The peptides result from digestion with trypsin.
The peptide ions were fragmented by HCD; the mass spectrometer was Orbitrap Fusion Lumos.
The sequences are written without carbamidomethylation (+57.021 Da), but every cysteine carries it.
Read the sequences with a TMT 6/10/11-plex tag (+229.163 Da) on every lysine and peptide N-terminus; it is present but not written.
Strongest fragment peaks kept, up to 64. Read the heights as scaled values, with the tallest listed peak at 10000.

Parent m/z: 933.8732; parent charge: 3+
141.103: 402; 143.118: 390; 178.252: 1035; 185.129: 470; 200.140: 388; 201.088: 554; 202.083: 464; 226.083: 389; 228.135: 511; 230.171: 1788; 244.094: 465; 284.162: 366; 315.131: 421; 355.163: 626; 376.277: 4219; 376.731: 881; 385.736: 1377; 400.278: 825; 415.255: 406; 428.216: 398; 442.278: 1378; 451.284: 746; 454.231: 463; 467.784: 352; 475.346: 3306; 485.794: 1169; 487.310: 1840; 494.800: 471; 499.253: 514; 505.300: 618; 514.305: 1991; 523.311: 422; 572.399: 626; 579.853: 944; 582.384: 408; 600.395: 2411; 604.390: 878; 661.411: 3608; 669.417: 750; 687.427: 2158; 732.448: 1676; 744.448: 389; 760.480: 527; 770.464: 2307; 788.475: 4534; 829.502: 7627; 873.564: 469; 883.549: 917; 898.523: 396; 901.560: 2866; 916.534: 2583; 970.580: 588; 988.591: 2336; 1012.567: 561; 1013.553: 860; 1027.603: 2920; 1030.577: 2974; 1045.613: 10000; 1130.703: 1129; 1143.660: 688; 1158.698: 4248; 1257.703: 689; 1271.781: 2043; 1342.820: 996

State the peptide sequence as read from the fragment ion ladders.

The precursor m/z of 933.8732 at charge 3+ translates to a neutral mass of 2798.598 Da.

y ions read from the C-terminal end; the starting point is water plus a proton (19.018):
y1 376.277: +357.259 = K(+229.16)
y2 475.346: +99.069 = V
y3 604.390: +129.044 = E
y4 661.411: +57.021 = G
y5 732.448: +71.037 = A
y6 829.502: +97.054 = P
y7 916.534: +87.032 = S
y8 1030.577: +114.043 = N
y9 1143.660: +113.083 = L/I
y10 1257.703: +114.043 = N
Between the last y ion and the whole peptide (MH+): 1541.90 = an unassigned stretch

b-ion series, N-terminus onward, starting at 1.007 (a proton):
b2 400.278: +399.271 = maybe A + V, or G + L/I, after taking off the terminal +229.16; order not shown
b3 487.310: +87.032 = S
b4 600.395: +113.085 = L/I
b5 687.427: +87.032 = S
b6 788.475: +101.048 = T
b7 901.560: +113.085 = L/I
b8 988.591: +87.031 = S
b9 1045.613: +57.022 = G
b10 1158.698: +113.085 = L/I
b11 1271.781: +113.083 = L/I
b12 1342.820: +71.039 = A

Given the precursor mass, the b ion at 1342.820 and the y ion at 1257.703 break bonds that are 200.09 apart: maybe A + E; order not shown

The steps fix [399.271 Da]SLSTLSGLLA[200.09 Da]NLNSPAGEVK, where a mass stands for residues that they leave open. I and L are not distinguished.

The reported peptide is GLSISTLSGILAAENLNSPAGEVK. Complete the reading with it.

- [+229.1629]-GL: calculated 399.268, observed 399.271
- AE: calculated 200.080, observed 200.09
Peptide mass: 2798.580 Da (calculated).

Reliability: very strong
Fragment assignments:
* 376.28 = y(1)
* 475.35 = y(2)
* 604.39 = y(3)
* 661.41 = y(4)
* 732.45 = y(5)
* 829.50 = y(6)
* 415.26 = y(6)(2+)
* 916.53 = y(7)
* 1030.58 = y(8)
* 1143.66 = y(9)
* 1257.70 = y(10)
* 400.28 = b(2)
* 487.31 = b(3)
* 600.40 = b(4)
* 687.43 = b(5)
* 788.48 = b(6)
* 901.56 = b(7)
* 988.59 = b(8)
* 1045.61 = b(9)
* 1158.70 = b(10)
* 1271.78 = b(11)
* 1342.82 = b(12)
* 898.52 = y(7)-18
* 1012.57 = y(8)-18
* 1013.55 = y(8)-17
* 582.38 = b(4)-18
* 669.42 = b(5)-18
* 770.46 = b(6)-18
* 883.55 = b(7)-18
* 970.58 = b(8)-18
* 1027.60 = b(9)-18
* 572.40 = a(4)
* 760.48 = a(6)
* 873.56 = a(7)
* 1130.70 = a(10)
* 185.13 = LA internal
* 200.14 = NL-28 internal
* 201.09 = AE internal
* 202.08 = NS internal
* 226.08 = EN-18 internal
* 228.14 = NL internal
* 244.09 = EN internal
* 315.13 = AEN internal
* 355.16 = PAGE internal
* 428.22 = AENL internal
* 454.23 = PAGEV internal
* 230.17 = tag ion